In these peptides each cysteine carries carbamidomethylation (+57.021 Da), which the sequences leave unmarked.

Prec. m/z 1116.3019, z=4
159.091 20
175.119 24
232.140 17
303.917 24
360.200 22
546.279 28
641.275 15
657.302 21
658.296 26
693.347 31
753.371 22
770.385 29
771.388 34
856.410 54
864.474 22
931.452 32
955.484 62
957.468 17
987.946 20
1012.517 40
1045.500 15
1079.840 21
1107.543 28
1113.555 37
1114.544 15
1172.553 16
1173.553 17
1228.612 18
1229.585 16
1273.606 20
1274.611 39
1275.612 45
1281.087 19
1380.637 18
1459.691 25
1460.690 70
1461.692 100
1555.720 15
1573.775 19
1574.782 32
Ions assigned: 159.091 -> imm(W), 175.119 -> y1, 864.474 -> b8, 931.452 -> y24^3+, 955.484 -> y8, 1012.517 -> y9, 1113.555 -> y10, 1114.544 -> y29^3+, 1273.606 -> b23-NH3^2+, 1274.611 -> y22-H2O^2+
Shortlist:
1) ARGETVHLPCTFTLSPEDHGPLFIDWMQLTGPQNEVVNR [60%]
2) something unlisted [40%]
Likely interfering peptide: GWGDQLIWTQTYEEALYR, charge 2, m/z 1115.04; its peaks: 657.302 -> b6, 770.385 -> b7, 1172.553 -> y9, 1459.691 -> y11

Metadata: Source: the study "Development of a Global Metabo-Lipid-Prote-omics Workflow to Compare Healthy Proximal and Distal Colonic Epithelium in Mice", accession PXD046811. The sample under study is from Mus musculus. Recorded for this sample: genotype: wild type; health: healthy. Enzyme: trypsin. Instrument used: Q Exactive HF-X. Fragmentation used: HCD.